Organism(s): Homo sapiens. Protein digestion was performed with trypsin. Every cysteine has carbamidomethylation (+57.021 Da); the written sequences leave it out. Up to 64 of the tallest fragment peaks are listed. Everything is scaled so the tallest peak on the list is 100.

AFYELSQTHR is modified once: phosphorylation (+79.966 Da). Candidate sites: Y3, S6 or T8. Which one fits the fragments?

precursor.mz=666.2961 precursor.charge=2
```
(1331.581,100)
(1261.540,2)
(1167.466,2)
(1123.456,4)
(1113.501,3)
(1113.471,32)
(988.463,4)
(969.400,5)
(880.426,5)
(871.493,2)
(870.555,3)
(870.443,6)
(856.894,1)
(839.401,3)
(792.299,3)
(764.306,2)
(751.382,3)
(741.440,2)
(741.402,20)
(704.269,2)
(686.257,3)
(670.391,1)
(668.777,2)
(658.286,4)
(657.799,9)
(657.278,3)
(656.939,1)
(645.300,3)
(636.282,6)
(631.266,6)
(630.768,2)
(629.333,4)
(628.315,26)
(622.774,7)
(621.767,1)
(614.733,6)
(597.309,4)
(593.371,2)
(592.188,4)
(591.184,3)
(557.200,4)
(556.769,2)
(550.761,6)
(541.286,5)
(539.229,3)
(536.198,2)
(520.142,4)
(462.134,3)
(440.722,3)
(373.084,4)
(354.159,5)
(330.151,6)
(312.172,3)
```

It is on Y3, making the peptide AFY(ph)ELSQTHR. The ion evidence from y5 at 628.315, y6 at 741.402 and y7 at 870.443 matches a modified Y3 and not a modification on S6. Fits Y3, not T8: y5 at 628.315, y6 at 741.402 and y7 at 870.443.

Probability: 99%
Peak annotations:
m/z 312.17: y2
m/z 462.13: b3
m/z 541.29: y4
m/z 591.18: b4
m/z 621.77: y9-H2O^2+
m/z 628.32: y5
m/z 630.77: y9^2+
m/z 657.28: precursor-H2O^2+
m/z 686.26: b5-H2O
m/z 704.27: b5
m/z 741.40: y6
m/z 870.44: y7
m/z 1113.47: y8
m/z 1331.58: precursor